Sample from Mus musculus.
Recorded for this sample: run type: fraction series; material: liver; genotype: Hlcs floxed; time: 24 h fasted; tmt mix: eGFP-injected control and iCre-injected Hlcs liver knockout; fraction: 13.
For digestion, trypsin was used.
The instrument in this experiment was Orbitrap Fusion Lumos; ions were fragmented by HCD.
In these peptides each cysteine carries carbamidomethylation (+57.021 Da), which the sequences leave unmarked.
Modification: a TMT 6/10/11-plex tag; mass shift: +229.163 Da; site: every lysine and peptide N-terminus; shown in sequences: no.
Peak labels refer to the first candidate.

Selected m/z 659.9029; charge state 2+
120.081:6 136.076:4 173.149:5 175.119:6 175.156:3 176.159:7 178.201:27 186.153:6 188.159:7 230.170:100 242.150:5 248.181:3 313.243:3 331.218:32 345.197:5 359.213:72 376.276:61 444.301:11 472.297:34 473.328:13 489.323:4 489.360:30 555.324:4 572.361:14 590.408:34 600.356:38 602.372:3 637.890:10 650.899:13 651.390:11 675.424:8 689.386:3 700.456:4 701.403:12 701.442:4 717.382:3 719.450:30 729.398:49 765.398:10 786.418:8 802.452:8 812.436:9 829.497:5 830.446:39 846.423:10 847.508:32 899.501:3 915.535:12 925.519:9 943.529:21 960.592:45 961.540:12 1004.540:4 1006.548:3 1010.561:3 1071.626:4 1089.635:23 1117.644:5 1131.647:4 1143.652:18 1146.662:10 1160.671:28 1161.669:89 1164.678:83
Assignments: intact tag at 230.17, internal LQ at 242.15, a1+ at 331.22, b1+ at 359.21, y1+ at 376.28, a2+ at 444.30, b2+ at 472.30, y2+ at 489.36, a3+ at 572.36, y3+ at 590.41, b3+ at 600.36, prec-H2O++ at 650.90, prec-NH3++ at 651.39, a4+ at 701.40, y4-H2O+ at 701.44, y4+ at 719.45, b4+ at 729.40, a5+ at 802.45, b5-H2O+ at 812.44, y5-H2O+ at 829.50, b5+ at 830.45, y5+ at 847.51, a6+ at 915.54, b6-H2O+ at 925.52, b6+ at 943.53, y6+ at 960.59
Leading candidate: ELQETIK
Chance of being right: 70%
Alternatives: ELQETLK 30%
The I/L forms fit the peaks equally well.
Observed mass: 1317.791 Da